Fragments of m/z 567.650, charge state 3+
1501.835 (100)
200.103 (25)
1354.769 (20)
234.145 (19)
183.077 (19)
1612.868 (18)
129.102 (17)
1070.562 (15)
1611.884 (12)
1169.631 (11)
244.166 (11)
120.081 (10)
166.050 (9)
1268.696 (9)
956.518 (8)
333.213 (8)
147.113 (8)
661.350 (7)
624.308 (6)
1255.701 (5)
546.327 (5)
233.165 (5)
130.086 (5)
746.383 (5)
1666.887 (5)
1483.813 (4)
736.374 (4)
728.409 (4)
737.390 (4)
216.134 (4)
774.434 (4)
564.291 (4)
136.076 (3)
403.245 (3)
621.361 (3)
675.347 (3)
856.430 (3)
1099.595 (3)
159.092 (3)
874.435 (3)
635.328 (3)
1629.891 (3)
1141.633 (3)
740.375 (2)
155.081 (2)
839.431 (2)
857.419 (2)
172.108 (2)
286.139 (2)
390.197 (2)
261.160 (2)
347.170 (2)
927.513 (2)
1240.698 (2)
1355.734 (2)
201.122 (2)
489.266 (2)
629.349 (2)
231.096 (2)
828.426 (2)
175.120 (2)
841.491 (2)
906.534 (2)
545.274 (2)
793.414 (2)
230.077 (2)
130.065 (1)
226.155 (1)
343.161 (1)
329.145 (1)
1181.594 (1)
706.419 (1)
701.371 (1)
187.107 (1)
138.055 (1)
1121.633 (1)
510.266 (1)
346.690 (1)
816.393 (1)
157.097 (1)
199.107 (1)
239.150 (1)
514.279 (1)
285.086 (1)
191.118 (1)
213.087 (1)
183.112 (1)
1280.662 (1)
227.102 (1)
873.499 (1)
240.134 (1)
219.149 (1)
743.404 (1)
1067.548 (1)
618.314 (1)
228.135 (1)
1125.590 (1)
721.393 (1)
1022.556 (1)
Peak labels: 120.081 -> F immonium | 129.102 -> y1-H2O | 130.086 -> y1-NH3 | 147.113 -> y1 | 172.108 -> a2 | 183.077 -> b2-NH3 | 187.107 -> internal VS | 199.107 -> internal PE-CO | 200.103 -> b2 | 216.134 -> y2-H2O | 227.102 -> internal PE | 230.077 -> internal DN | 234.145 -> y2 | 329.145 -> internal DNV | 333.213 -> y3 | 343.161 -> internal LDN | 347.170 -> b3 | 403.245 -> internal FVR | 546.327 -> y5 | 635.328 -> b11++ | 661.350 -> y6 | 774.434 -> y7 | 828.426 -> b7 | 873.499 -> y8 | 927.513 -> b8 | 1099.595 -> y10 | 1255.701 -> y11 | 1354.769 -> y12 | 1483.813 -> y13-H2O | 1501.835 -> y13 | 1611.884 -> y14-H2O | 1612.868 -> y14-NH3 | 1629.891 -> y14
Potential peptides:
- AQFVRPEVLDNVVSK (99%)
Mods: none; Theoretical neutral mass: 1699.9257 Da; Matched intensity: 63%; Cleavages seen: 13 of 14; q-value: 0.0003; Protein's organism: Nematostella vectensis; Neutral mass: 1699.928 Da; Order not fixed by the main ion series: P6-E7

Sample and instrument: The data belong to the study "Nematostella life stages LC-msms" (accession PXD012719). Sample origin: Nematostella vectensis. Proteolysis: trypsin. Which instrument? Q Exactive. Where isotope peaks gave a fragment's charge, it was converted to its singly charged m/z.